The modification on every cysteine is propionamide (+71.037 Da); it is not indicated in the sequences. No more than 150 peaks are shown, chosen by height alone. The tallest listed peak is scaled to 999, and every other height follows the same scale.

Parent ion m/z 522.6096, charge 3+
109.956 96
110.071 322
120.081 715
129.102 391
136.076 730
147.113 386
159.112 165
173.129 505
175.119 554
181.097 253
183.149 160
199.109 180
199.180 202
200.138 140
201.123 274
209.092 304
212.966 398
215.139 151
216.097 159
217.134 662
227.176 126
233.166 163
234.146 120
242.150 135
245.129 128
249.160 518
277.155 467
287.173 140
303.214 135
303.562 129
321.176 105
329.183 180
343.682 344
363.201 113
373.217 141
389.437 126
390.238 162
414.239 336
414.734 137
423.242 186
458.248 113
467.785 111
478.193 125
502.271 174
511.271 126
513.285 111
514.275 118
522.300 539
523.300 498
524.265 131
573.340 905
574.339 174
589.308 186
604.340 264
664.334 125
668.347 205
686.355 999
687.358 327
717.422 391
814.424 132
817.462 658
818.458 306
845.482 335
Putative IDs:
  YLLFSQQPSQAQR	very high
Elemental formula: C70H108N20O21 | Calculated mass: 1564.7998 Da | Precursor mass error: +4.6 ppm | Matched intensity: 31% | Bonds covered: 7 of 12 | From protein: Tetratricopeptide repeat domain 19 (TTC19, A0AAA9SNM2) | Observed mass: 1564.807 Da | Order not shown by the fragments: Y1-L2, F4-Q6, Q10-Q12
Peak labels: imm. F 120.081, imm. Y 136.076, y_1 175.119, a_2 249.160, b_2 277.155, y_6++ 343.682, b_3 390.238, y_4 502.271, y_5 589.308, y_6-H2O 668.347, y_6 686.355, y_6 M+1 687.358, y_7 814.424

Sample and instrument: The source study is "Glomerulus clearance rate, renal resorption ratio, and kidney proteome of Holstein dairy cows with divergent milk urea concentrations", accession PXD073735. Species sampled: Bos taurus. Sample details: strain: German Holstein; material: kidney cortex and medulla; medium: total mixed ration, 15% crude protein. enzyme=trypsin. MS instrument: Q Exactive HF.